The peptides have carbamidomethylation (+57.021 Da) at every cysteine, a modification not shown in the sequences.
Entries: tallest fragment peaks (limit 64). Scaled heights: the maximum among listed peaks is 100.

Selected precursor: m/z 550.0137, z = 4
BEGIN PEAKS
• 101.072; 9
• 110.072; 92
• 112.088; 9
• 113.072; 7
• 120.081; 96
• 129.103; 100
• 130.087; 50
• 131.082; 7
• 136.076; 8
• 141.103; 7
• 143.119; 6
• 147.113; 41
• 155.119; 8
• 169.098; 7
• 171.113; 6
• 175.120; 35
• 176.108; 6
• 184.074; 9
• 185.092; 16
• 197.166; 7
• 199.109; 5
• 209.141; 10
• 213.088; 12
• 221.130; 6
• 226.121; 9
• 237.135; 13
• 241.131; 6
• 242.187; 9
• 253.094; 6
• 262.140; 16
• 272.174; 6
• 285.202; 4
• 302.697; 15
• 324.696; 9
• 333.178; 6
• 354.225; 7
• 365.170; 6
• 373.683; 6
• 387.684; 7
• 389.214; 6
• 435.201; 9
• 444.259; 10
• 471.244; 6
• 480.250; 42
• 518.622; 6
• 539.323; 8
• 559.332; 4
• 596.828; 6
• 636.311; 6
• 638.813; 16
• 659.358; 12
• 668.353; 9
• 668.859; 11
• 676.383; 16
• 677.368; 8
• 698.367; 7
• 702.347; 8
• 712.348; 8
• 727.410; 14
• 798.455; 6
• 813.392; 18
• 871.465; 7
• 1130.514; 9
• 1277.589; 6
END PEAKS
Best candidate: KLS(ph)IDHFTTDTRPNGTADK (confident, 99%)
PTMs: phosphorylation on S3
Molecular formula: C90H146N27O35P
Theoretical neutral mass: 2196.0212 Da
Precursor error: +2.0 ppm
Bond coverage: 8 of 18
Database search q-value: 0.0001
From protein: HECT domain-containing protein (NCU04024, Q1K606)
Protein positions: 355-373
Precursor neutral mass: 2196.026 Da
Order taken from the database: K1-L2, S3-H6, T8-D10, T11-R12, P13-T16
Peak identities:
  110.072 imm H
  112.088 imm R-17
  120.081 imm F
  129.103 y1-18
  130.087 y1-17
  147.113 y1
  242.187 b2
  253.094 int. DH
  262.140 y2
  333.178 y3
  387.684 b6^2+
  471.244 y9-18^2+
  480.250 y9^2+
  539.323 b5-98
  638.813 y12^2+
  676.383 b6-98
  702.347 y7
  712.348 y13^2+

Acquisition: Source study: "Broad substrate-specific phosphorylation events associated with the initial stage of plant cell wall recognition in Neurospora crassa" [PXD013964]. Organism: Neurospora crassa. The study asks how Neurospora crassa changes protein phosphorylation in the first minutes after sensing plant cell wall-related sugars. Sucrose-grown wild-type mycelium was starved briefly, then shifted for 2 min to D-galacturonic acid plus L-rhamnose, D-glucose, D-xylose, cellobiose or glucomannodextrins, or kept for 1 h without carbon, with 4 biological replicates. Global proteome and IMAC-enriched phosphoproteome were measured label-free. The sample: strain: FGSC 2489; genotype: wild type; medium: Vogel's salts, pre-grown on 2% sucrose; treatment: cellobiose; dose: 0.5%; time: 2 minute; extract: IMAC phosphopeptide enrichment. Digest: trypsin. Which instrument? Q Exactive.